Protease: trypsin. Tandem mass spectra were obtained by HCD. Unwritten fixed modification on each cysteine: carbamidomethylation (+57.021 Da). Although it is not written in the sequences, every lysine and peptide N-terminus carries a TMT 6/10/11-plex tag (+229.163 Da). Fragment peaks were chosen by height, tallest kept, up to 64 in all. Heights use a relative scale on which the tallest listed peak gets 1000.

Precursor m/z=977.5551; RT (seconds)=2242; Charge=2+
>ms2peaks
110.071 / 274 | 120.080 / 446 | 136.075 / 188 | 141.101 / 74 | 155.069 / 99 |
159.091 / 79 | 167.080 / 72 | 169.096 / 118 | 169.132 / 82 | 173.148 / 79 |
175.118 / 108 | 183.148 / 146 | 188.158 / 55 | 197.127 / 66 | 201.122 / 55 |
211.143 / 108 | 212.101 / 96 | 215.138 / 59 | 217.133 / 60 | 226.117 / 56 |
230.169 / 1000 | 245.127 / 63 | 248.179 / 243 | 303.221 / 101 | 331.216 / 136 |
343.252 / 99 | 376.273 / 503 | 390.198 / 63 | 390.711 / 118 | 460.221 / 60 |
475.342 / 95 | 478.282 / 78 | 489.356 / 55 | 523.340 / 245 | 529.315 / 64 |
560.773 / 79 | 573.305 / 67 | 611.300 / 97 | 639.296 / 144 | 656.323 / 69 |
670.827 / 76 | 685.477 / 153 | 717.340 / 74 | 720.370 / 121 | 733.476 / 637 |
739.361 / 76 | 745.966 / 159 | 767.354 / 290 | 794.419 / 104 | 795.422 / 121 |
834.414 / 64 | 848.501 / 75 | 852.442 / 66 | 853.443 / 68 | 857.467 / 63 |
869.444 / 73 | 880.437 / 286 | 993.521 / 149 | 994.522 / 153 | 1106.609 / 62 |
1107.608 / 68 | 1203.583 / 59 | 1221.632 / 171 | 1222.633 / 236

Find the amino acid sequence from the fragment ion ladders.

The precursor's neutral mass is 1953.096 Da, given m/z 977.5551 and charge 2+.

The y series goes from the C-terminus, and its starting value is water plus a proton (19.018):
y1 376.273: +357.255 = K(+229.16)
y2 523.340: +147.067 = F
y4 733.476: +210.136 = a gap that may be L/I + P (this step gives no order)
y5 848.501: +115.025 = D
The whole peptide (MH+) lies 1105.60 above the last y ion, matching a gap (residues unknown)

b ladder, read from the N-terminal end, beginning with a proton (1.007):
b1 331.216: +330.209 = T with the terminal +229.16
b2 478.282: +147.066 = F
b4 767.354: +289.072 = a gap that may be C(+57.02) + E (this step gives no order)
b5 880.437: +113.083 = L/I
b6 993.521: +113.084 = L/I
b7 1106.609: +113.088 = L/I
b8 1221.632: +115.023 = D

These steps get as far as TF[289.072 Da]LLLD[210.136 Da]FK, leaving the gaps open. Mass does not tell L from I, so L stands for either.

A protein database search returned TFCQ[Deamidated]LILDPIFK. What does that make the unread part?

The gap of 289.072 is C[Carbamidomethyl]Q[Deamidated], calculated 289.073.
The gap of 210.136 is PI, calculated 210.137.
Peptide mass: 1953.105 Da (calculated).

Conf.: probable, 95%
Identified fragments:
120.080: imm(F)
230.169: intact tag
303.221: a(1)
331.216: b(1)
376.273: y(1)
478.282: b(2)
523.340: y(2)
733.476: y(4)
739.361: a(4)
767.354: b(4)
848.501: y(5)
852.442: a(5)
853.443: a(5) M+1
880.437: b(5)
993.521: b(6)
994.522: b(6) M+1
1106.609: b(7)
1107.608: b(7) M+1
1221.632: b(8)
1222.633: b(8) M+1